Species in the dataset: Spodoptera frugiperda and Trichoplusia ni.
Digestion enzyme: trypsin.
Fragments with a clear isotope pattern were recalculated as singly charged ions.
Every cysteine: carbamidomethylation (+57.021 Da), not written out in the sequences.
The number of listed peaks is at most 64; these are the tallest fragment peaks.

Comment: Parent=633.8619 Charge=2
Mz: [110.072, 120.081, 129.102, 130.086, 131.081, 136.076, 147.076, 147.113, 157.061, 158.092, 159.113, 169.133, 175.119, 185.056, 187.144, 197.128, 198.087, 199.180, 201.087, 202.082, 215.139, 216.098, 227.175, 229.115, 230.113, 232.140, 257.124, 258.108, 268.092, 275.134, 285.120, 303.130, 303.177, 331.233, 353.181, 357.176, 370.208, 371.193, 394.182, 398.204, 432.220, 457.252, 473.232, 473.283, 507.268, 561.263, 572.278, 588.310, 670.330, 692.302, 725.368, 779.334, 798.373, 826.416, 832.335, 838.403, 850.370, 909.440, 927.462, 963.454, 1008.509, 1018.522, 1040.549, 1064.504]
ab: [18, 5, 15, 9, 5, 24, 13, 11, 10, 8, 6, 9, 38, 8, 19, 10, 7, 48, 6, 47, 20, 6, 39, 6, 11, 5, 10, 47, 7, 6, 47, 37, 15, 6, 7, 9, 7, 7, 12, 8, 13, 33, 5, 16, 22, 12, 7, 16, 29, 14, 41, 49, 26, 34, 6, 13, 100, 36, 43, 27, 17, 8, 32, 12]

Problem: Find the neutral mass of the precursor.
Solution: It comes to 1265.709 Da, via (m/z − 1.00728) × 2.

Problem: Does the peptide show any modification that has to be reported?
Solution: No, nothing to report.

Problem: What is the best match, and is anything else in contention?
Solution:
1. LLLTTHDNIAR (prob. 99%)

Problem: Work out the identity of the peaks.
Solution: 175.119: y1, 473.283: y4, 588.310: y5, 725.368: y6, 826.416: y7, 927.462: y8, 1040.549: y9, 227.175: b2, 158.092: y1-NH3, 199.180: a2, 110.072: H immonium

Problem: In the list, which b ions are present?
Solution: b2.